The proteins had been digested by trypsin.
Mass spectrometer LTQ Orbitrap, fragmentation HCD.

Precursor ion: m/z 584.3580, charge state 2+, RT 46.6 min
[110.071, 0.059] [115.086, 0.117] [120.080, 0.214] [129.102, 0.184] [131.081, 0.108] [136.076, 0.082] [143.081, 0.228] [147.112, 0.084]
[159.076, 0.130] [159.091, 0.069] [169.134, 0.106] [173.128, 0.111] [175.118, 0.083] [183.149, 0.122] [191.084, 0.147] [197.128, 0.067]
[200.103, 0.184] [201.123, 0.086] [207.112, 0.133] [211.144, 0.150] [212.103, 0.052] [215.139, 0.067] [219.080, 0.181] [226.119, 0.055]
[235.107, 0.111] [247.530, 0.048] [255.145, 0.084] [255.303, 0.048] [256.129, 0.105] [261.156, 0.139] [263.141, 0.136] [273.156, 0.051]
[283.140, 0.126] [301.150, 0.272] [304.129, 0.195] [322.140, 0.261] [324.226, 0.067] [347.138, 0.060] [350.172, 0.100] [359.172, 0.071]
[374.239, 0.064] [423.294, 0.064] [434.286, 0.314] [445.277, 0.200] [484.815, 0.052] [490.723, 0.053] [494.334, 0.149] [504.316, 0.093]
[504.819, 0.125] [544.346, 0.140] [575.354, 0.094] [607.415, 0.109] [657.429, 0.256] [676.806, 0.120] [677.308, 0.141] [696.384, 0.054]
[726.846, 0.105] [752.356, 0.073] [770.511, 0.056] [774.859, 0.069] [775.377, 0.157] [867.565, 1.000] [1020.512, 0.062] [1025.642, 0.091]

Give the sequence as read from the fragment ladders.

The neutral mass is 1166.701 Da for the 2+ precursor at m/z 584.3580.

y series read C-terminus first; origin at water plus a proton (19.018):
y1 147.112: +128.094 = K
y2 261.156: +114.044 = N
y3 374.239: +113.083 = L/I
y4 445.277: +71.038 = A
y5 544.346: +99.069 = V
y6 657.429: +113.083 = L/I
y7 770.511: +113.082 = L/I
y8 867.565: +97.054 = P
y10 1025.642: +158.077 = a gap (could be A + S, or G + T, in either order)
Final y -> MH+: 142.07 = tentatively A + A

Stepping through the b ions from the N-terminus, beginning from a proton (1.007):
b2 143.081: +142.074 = tentatively A + A
b3 200.103: +57.022 = G
b4 301.150: +101.047 = T

From these steps alone: (142.074 Da)GTPLLVALNK. L = Leu or Ile.

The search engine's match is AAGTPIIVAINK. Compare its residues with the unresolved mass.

142.074: AA, 142.074 by calculation
Its calculated mass is 1166.702 Da, and the precursor gives 1166.701.

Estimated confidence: 0.99
Peaks accounted for: a2 = 115.086 | y1-H2O = 129.102 | internal GT-CO = 131.081 | b2 = 143.081 | y1 = 147.112 | internal GT = 159.076 | internal PI-CO = 183.149 | b3 = 200.103 | internal PI = 211.144 | internal GTP = 256.129 | y2 = 261.156 | a4 = 273.156 | b4-H2O = 283.140 | b4 = 301.150 | internal PII = 324.226 | y3 = 374.239 | internal PIIV = 423.294 | y8²⁺ = 434.286 | y4 = 445.277 | y9²⁺ = 484.815 | internal PIIVA = 494.334 | y10-H2O²⁺ = 504.316 | y5 = 544.346 | prec-H2O²⁺ = 575.354 | internal PIIVAI = 607.415 | y6 = 657.429 | y7 = 770.511 | y8 = 867.565 | y10 = 1025.642